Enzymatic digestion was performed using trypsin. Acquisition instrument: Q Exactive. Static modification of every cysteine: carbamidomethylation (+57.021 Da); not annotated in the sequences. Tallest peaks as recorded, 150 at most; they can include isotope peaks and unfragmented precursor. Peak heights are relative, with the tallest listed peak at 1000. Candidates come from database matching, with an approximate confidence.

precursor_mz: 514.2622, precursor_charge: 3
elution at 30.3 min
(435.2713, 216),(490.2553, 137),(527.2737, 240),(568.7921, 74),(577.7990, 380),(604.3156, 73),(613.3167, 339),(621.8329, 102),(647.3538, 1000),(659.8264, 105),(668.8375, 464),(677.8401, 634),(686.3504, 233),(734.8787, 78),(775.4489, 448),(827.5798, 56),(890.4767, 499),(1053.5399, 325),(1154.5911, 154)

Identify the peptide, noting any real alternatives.
SVEATYDKPDIFR
Estimated confidence: 0.99
Runners-up: none close

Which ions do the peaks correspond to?
435.2713 y3, 527.2737 y8 2+, 568.7921 y9-H2O 2+, 577.7990 y9 2+, 604.3156 y10-H2O 2+, 613.3167 y10 2+, 647.3538 y5, 668.8375 y11-H2O 2+, 677.8401 y11 2+, 775.4489 y6, 890.4767 y7, 1053.5399 y8, 1154.5911 y9